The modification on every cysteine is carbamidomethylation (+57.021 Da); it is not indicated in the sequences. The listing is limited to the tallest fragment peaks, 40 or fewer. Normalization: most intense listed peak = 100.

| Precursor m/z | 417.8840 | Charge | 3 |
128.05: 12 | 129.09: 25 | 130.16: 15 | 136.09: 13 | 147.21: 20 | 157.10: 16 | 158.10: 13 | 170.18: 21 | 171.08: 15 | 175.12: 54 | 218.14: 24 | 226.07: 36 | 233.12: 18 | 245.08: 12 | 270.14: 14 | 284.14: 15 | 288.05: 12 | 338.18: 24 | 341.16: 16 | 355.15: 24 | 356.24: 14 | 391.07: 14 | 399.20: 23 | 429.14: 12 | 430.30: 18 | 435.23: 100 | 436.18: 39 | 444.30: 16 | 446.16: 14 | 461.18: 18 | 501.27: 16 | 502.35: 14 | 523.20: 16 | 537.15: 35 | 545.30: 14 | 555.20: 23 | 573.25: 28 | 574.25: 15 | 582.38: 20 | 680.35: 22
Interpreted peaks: 175.12 is y1+ +R | 338.18 is y2+ +Y | 435.23 is y3+ +P | 218.14 is y3++ | 582.38 is y4+ +F | 461.18 is y7++ +LEP | 444.30 is b4+ | 573.25 is b5+ +E | 226.07 is b2-H2O+ | 136.09 is immonium Y | 436.18 is y3+ M+1
Top candidate: KDSLEPFPYR
How sure: 0.99
Modified residues: none
Calculated monoisotopic mass: 1250.6295 Da
Error: +0.5 ppm
Intensity explained: 43%
Order taken from the database: K1-S3

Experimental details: The biological material was derived from Trichodesmium erythraeum IMS101. For digestion, trypsin was used. Run on Orbitrap Fusion. The fragment scans are low resolution (about ±0.5 m/z).